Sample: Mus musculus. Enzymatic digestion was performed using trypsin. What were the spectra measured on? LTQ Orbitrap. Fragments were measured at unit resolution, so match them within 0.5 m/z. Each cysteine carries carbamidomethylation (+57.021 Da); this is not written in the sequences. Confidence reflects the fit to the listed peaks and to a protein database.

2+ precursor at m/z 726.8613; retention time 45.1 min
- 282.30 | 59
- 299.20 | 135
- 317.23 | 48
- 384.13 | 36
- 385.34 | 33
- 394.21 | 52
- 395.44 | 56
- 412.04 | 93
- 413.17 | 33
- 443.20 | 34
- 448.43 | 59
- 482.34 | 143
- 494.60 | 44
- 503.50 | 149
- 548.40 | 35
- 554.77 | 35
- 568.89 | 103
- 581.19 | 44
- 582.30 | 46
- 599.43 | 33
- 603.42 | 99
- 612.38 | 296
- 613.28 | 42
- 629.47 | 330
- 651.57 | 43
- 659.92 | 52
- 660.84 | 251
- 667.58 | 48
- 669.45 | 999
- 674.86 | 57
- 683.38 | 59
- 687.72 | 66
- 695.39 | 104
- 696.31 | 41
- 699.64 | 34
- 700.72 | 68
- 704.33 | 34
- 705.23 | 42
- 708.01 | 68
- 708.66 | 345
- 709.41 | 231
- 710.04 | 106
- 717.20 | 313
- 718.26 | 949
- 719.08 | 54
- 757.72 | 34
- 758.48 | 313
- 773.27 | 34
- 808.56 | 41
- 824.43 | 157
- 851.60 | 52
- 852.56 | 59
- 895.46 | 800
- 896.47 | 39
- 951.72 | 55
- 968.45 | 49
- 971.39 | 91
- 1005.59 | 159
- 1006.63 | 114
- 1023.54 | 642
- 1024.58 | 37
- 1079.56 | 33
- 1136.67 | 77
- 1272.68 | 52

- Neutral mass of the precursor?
  1451.708 Da, calculated as (m/z − 1.00728) × 2.

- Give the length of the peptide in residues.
  Peptide length = 12 residues.

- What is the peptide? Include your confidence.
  {"DNSIQHEFSLTR(+6.02)": "99%"}

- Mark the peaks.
  282.30 (y2 +TR(+6.02)) | 395.44 (y3 +L) | 482.34 (y4 +S) | 629.47 (y5 +F) | 758.48 (y6 +E) | 895.46 (y7 +H) | 448.43 (y7^2+) | 1023.54 (y8 +Q) | 1136.67 (y9 +I) | 568.89 (y9^2+) | 669.45 (y11^2+ +NS) | 317.23 (b3 +DNS) | 695.39 (b6 +IQH) | 824.43 (b7 +E) | 971.39 (b8 +F) | 1272.68 (b11 +SLT) | 1005.59 (y8-H2O) | 503.50 (y8-H2O^2+) | 603.42 (y10-H2O^2+) | 299.20 (b3-H2O) | 612.38 (y5-NH3 or y10^2+) | 718.26 (precursor-H2O^2+) | 696.31 (b6 isotope) | 896.47 (y7 isotope) | 1006.63 (y8-H2O isotope) | 1024.58 (y8 isotope)